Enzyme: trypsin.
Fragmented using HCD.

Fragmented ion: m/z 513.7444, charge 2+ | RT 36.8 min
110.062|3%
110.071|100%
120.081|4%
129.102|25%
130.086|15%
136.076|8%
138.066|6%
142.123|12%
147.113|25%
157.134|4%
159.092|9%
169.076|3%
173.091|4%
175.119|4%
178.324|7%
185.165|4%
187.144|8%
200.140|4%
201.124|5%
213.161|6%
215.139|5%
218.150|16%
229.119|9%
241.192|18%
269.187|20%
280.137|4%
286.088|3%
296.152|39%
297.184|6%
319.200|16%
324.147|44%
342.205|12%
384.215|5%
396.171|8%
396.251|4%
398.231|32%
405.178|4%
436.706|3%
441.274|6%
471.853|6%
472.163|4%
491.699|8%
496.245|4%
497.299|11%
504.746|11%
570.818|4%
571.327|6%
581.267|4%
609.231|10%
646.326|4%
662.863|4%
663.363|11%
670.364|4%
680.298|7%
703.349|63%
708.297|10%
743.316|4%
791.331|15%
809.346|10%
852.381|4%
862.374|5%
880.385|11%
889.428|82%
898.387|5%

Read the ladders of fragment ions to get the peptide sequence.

With m/z 513.7444 and charge 2+, the precursor has a neutral mass of 1025.474 Da.

y ions, from the C-terminus, starting at water plus a proton (19.018):
y1 147.113: +128.095 = K
y2 218.150: +71.037 = A
y3 319.200: +101.050 = T
y5 646.326: +327.126 = possibly C(+125.05) + V (order not shown)
y6 703.349: +57.023 = G
y7 889.428: +186.079 = W
Step from the last y ion to MH+: 137.05 = H

Take a proton (1.007) as the start and read the b series from the N-terminus:
b2 324.147: +323.140 = possibly H + W (order not shown)
b4 609.231: +285.084 = possibly C(+125.05) + G (order not shown)
b5 708.297: +99.066 = V
b6 809.346: +101.049 = T
b7 880.385: +71.039 = A
Delta (MH+ - H2O - last b): 128.09 = K

b 609.231 plus y 646.326 differs from the neutral mass plus two protons by 228.07 = C(+125.05)

The matching sequence is HWGC(+125.05)VTAK, which has a calculated mass of 1025.475 Da.

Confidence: very strong, 99%
Fragment ions: imm H (110.071), y1-H2O (129.102), y1-NH3 (130.086), y1 (147.113), imm W (159.092), int. TA (173.091), y2-H2O (200.140), y2-NH3 (201.124), y2 (218.150), int. GC(+125.05) (286.088), a2 (296.152), y3 (319.200), b2 (324.147), b6-H2O 2+ (396.171), b6 2+ (405.178), y7-NH3 2+ (436.706), p-H2O 2+ (504.746), b4 (609.231), y5 (646.326), a5 (680.298), y6 (703.349), b5 (708.297), b6-H2O (791.331), b6 (809.346), a7 (852.381), b7-H2O (862.374), b7 (880.385), y7 (889.428)